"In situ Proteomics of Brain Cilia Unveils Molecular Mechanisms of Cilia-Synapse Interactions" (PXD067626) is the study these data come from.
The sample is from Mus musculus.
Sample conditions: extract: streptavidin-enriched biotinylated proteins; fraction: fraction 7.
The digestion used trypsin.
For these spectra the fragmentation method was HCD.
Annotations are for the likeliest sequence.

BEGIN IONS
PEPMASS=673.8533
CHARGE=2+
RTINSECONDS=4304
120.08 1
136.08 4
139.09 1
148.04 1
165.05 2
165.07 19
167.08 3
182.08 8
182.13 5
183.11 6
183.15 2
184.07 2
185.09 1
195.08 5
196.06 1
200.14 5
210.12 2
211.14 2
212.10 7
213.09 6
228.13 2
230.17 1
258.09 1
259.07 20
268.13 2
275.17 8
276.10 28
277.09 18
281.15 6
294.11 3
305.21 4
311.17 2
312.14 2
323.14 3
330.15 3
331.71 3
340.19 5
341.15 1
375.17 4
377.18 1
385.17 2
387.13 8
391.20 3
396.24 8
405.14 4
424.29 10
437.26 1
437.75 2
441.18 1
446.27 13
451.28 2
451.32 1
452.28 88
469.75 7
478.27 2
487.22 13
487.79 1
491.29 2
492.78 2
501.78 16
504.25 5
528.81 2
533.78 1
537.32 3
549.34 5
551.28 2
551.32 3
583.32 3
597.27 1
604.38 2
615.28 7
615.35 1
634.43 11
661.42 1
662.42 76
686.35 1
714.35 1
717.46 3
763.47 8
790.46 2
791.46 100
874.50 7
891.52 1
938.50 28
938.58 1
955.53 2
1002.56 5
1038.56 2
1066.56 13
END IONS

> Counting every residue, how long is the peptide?
Number of residues: 8.

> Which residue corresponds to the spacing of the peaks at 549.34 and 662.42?
The gap equals 113.08 and corresponds to leucine or isoleucine (L/I), which has a residue mass of 113.08.

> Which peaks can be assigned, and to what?
182.08 [y1]; 281.15 [y2]; 452.28 [b1]; 549.34 [b2]; 662.42 [b3]; 791.46 [b4]; 938.50 [b5]; 1066.56 [b6]; 391.20 [y3-H2O]; 874.50 [b5-CH4SO]; 1002.56 [b6-CH4SO]; 424.29 [a1]; 634.43 [a3]; 763.47 [a4]; 1038.56 [a6]; 183.15 [internal PL-CO]; 200.14 [internal QV-CO]; 211.14 [internal PL]; 228.13 [internal QV]; 259.07 [internal EM[+15.9949]-H2O]; 276.10 [internal M[+15.9949]Q]; 277.09 [internal EM[+15.9949]]; 340.19 [internal PLE]; 375.17 [internal M[+15.9949]QV]; 387.13 [internal EM[+15.9949]Q-H2O]; 405.14 [internal EM[+15.9949]Q]; 487.22 [internal PLEM[+15.9949]]; 615.28 [internal PLEM[+15.9949]Q]; 714.35 [internal PLEM[+15.9949]QV]; 120.08 [imm F]; 136.08 [imm Y]; 305.21 [cleaved tag]

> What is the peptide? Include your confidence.
1. [+304.2071]-FPLEM[+15.9949]QVY, 99%

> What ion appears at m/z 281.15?
m/z 281.15 represents y2, namely the last 2 residues (VY), charge 1+.